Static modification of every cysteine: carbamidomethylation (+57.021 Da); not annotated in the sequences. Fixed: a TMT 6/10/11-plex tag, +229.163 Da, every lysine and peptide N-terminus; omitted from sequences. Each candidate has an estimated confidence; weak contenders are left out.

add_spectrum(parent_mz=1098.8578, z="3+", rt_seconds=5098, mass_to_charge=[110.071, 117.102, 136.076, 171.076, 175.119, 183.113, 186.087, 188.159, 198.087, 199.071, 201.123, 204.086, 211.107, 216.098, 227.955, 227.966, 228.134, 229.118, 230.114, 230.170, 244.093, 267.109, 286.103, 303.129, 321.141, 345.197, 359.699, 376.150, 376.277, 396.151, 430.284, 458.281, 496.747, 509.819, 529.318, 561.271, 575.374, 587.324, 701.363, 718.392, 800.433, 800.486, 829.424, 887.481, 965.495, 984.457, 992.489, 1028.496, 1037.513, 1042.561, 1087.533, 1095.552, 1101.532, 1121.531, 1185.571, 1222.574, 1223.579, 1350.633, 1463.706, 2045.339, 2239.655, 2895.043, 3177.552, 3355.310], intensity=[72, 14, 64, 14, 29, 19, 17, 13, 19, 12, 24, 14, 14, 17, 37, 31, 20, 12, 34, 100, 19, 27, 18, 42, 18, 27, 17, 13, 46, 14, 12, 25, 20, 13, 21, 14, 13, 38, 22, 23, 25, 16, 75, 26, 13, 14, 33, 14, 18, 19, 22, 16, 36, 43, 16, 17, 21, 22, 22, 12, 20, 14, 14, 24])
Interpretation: DIENQYETQITQIEHEVSSSGQEVQSS, probability 90%
Mods: only the fixed ones
Monoisotopic mass: 3293.5374 Da
Mass error: +4.3 ppm
Share of listed intensity explained: 43%
Cleavages seen: 11 of 26
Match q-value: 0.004
From protein: Keratin, type I cytoskeletal 9 (KRT9, P35527)
Protein positions: 340-366
Neutral mass: 3293.552 Da
Order taken from the database: T11-V24, Q25-S27
Matched peaks:
321.141	y3 +QSS
345.197	b1 +D
458.281	b2 +I
587.324	b3 +E
701.363	b4 +N
829.424	b5 +Q
992.489	b6 +Y
1121.531	b7 +E
1222.574	b8 +T
1350.633	b9 +Q
1463.706	b10 +I
303.129	y3-H2O
1185.571	b18-NH3^2+
430.284	a2
396.151	internal EHE
110.071	H immonium
136.076	Y immonium
230.170	whole tag
1223.579	b8 13C

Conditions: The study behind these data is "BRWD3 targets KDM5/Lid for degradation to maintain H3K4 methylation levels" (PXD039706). Sample source (organism): Drosophila melanogaster. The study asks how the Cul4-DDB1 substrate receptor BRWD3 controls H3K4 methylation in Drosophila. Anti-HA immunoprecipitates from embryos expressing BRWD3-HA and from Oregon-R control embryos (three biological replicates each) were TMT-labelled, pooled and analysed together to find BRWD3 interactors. Sample details: material: embryos; time: 18-24 h after egg laying; extract: anti-HA immunoprecipitation; mixed conditions: BRWD3-HA IP and Oregon-R control IP, 3 replicates each. Proteolysis was carried out with trypsin. The instrument in this experiment was Orbitrap Fusion; ions were fragmented by HCD.